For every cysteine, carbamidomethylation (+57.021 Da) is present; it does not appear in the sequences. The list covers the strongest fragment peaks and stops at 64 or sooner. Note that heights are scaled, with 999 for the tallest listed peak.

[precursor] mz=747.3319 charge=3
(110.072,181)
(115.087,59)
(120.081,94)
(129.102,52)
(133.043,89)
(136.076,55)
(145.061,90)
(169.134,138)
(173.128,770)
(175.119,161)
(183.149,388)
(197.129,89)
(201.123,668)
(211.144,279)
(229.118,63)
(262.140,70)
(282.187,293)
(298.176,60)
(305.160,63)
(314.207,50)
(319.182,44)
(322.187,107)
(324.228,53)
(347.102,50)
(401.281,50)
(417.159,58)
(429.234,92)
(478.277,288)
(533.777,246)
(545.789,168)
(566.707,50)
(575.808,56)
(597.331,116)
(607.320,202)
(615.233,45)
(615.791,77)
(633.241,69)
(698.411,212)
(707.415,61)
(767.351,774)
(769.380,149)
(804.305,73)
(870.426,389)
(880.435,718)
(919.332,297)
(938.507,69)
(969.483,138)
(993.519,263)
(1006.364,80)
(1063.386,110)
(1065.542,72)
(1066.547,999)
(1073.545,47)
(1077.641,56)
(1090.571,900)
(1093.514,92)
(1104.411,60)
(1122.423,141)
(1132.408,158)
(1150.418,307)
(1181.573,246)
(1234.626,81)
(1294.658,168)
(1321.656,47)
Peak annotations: 120.08 immonium F; 133.04 immonium C(cam); 145.06 internal SG; 175.12 y1; 183.15 internal PL-CO; 211.14 internal PL; 298.18 internal SPL; 305.16 y2-NH3; 322.19 y2; 324.23 internal PLL; 347.10 internal CEG; 478.28 y4; 545.79 y9^2; 566.71 b12-H2O^2; 607.32 y5; 615.23 b6-H2O; 633.24 b6; 767.35 y6; 804.31 b8; 880.44 y7; 919.33 b9; 993.52 y8; 1006.36 b10; 1063.39 b11; 1073.55 y9-NH3; 1090.57 y9; 1122.42 a12; 1132.41 b12-H2O; 1150.42 b12; 1234.63 y11; 1321.66 y12
Top candidate: GGRDSCNGDSGSPLLCEGVFR (prob. 99%)
Monoisotopic mass: 2238.9746 Da
Precursor error: -0.3 ppm
Protein: Granzyme A (GZMA, P12544)
Species: Homo sapiens

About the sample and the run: The sample originates from Homo sapiens. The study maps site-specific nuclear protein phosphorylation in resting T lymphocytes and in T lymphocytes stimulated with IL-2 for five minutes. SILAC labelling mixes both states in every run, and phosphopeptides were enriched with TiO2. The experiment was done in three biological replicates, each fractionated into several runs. Digestion of the proteins employed trypsin. Fragment ions were generated by HCD.